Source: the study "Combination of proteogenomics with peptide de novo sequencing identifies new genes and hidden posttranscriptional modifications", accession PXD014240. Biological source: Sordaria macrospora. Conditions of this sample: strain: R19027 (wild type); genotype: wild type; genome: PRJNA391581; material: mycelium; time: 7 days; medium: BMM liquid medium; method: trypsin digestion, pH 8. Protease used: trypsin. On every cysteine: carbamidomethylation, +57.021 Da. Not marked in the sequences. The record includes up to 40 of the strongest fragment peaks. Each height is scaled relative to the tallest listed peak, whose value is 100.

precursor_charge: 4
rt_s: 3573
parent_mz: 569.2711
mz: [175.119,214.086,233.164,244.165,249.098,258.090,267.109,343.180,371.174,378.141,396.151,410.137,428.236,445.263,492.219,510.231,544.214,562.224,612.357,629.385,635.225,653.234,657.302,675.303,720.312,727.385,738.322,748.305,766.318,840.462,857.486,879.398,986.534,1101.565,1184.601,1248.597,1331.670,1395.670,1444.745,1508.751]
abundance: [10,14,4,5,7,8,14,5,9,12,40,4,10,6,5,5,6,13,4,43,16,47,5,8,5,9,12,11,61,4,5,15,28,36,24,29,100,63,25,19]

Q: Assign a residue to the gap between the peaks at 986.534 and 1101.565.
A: The observed gap, 115.031, agrees with the residue mass of aspartate (D), 115.027.

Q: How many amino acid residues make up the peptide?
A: The peptide has 19 residues.

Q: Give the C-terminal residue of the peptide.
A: Arginine, i.e. R.

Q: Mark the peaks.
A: 175.119: y1 | 249.098: b2-H2O | 258.090: internal-PC | 267.109: b2 | 371.174: internal-PCI | 378.141: b3-H2O | 396.151: b3 | 410.137: internal-FM[+15.9949]D | 428.236: y4-NH3 | 445.263: y4 | 612.357: y6-NH3 | 629.385: y6 | 635.225: b5-H2O | 653.234: b5 | 727.385: y7-NH3 | 738.322: a6 | 748.305: b6-H2O | 766.318: b6 | 840.462: y8-NH3 | 879.398: b7 | 986.534: y9 | 1101.565: y10 | 1184.601: y11-CH4SO | 1248.597: y11 | 1331.670: y12-CH4SO | 1395.670: y12 | 1444.745: y13-CH4SO | 1508.751: y13

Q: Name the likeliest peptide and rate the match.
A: EHEPCIIFM[+15.9949]DEIDAIGGRR 0.99

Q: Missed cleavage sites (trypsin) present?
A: Count: 1. Location: after R18.

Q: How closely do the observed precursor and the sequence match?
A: The error is -0.7 ppm relative to the theoretical m/z of 569.2715.

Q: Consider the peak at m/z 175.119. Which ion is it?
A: m/z 175.119 is assigned as y1, that is, the last residue (R), charge 1+.